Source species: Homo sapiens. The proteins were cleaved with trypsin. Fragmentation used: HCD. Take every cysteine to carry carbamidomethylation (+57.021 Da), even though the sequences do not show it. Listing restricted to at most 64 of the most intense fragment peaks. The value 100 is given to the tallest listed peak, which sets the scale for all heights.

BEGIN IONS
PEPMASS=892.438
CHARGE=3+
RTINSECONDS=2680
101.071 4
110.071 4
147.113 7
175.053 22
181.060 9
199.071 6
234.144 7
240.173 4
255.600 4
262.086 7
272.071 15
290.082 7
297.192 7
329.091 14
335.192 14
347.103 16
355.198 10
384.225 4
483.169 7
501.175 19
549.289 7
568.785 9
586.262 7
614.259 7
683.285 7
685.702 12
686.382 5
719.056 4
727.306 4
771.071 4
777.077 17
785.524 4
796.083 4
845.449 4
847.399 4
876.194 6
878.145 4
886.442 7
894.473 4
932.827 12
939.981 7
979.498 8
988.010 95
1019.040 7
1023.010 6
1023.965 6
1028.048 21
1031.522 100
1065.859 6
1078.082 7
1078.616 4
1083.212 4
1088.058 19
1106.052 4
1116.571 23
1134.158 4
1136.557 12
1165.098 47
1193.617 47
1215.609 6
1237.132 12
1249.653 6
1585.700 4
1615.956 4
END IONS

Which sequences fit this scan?
(ac)-CSGPGLSPGMVRANLPQSFQVDTSK (high)

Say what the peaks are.
immonium Q = 101.071 | y_1 = 147.113 | a_1 = 175.053 | y_2 = 234.144 | a_2 = 262.086 | b_2-18 = 272.071 | b_2 = 290.082 | b_3-18 = 329.091 | y_3 = 335.192 | b_3 = 347.103 | int(PGLS) = 355.198 | b_5-18 = 483.169 | b_5 = 501.175 | y_5 = 549.289 | y_10(2+) = 568.785 | a_6 = 586.262 | b_6 = 614.259 | b_7-18 = 683.285 | y_23(3+) = 796.083 | y_15(2+) = 845.449 | precursor-18(3+) = 886.442 | y_18-17(2+) = 979.498 | y_18(2+) = 988.010 | y_19-17(2+) = 1023.010 | y_19(2+) = 1031.522 | y_20(2+) = 1088.058 | y_21(2+) = 1116.571 | y_10 = 1136.557 | y_22(2+) = 1165.098 | y_23(2+) = 1193.617 | y_24(2+) = 1237.132 | y_11 = 1249.653